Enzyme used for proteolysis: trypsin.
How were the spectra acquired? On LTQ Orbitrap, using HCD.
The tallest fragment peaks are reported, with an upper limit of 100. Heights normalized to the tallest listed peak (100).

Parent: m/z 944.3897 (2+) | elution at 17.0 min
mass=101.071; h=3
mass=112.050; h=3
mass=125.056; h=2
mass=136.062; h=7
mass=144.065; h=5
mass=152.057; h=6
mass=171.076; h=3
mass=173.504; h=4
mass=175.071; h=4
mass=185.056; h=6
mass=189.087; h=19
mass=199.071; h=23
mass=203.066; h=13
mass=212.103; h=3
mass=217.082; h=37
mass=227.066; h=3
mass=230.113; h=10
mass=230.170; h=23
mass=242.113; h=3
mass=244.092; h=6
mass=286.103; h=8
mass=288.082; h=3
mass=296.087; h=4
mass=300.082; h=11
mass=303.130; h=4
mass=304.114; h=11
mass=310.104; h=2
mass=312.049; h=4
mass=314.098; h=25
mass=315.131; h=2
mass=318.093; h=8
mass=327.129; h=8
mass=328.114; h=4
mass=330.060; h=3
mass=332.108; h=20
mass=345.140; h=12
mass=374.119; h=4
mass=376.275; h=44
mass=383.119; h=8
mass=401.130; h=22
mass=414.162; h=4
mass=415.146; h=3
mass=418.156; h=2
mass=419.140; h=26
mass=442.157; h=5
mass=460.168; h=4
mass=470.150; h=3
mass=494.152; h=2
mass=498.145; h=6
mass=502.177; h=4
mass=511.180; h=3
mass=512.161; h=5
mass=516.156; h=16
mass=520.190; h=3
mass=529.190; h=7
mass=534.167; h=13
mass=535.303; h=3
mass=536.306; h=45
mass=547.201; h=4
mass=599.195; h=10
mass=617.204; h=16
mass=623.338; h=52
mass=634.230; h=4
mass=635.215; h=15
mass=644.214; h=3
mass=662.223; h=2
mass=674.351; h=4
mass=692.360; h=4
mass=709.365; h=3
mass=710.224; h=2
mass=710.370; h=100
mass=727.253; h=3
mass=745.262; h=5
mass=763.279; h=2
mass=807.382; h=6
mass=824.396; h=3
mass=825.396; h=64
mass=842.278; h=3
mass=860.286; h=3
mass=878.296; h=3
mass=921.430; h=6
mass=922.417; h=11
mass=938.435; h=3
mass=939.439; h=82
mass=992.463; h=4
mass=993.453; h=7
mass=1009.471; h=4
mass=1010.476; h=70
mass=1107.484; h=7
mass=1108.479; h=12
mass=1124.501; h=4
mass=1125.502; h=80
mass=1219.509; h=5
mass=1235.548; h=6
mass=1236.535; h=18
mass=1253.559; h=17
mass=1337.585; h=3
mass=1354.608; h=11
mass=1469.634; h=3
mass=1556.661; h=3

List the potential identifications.
DTDSDTQDANDSSC(cam)K(tmt) (0.99)

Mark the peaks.
ion	m/z
y1	376.275
y2	536.306
y3	623.338
y4	710.370
y5	825.396
y6	939.439
y7	1010.476
y8	1125.502
y9	1253.559
y10	1354.608
y11	1469.634
y12	1556.661
b2	217.082
b3	332.108
b4	419.140
b5	534.167
b6	635.215
b7	763.279
b8	878.296
y4-H2O	692.360
y5-H2O	807.382
y6-H2O	921.430
y6-NH3	922.417
y7-H2O	992.463
y7-NH3	993.453
y8-H2O	1107.484
y8-NH3	1108.479
y9-H2O	1235.548
y9-NH3	1236.535
y10-NH3	1337.585
b2-H2O	199.071
b3-H2O	314.098
b4-H2O	401.130
b5-H2O	516.156
b6-H2O	617.204
b7-H2O	745.262
b8-H2O	860.286
a2	189.087
a3	304.114
int(SS)	175.071
int(DS-H2O)	185.056
int(DS)	203.066
int(TQ-H2O)	212.103
int(TQ)	230.113
int(QD)	244.092
int(DSD-H2O)	300.082
int(QDA)	315.131
int(DSD)	318.093
int(DTQ-H2O)	327.129
int(DTQ)	345.140
int(DTQD)	460.168
immonium Q	101.071
cleaved tag	230.170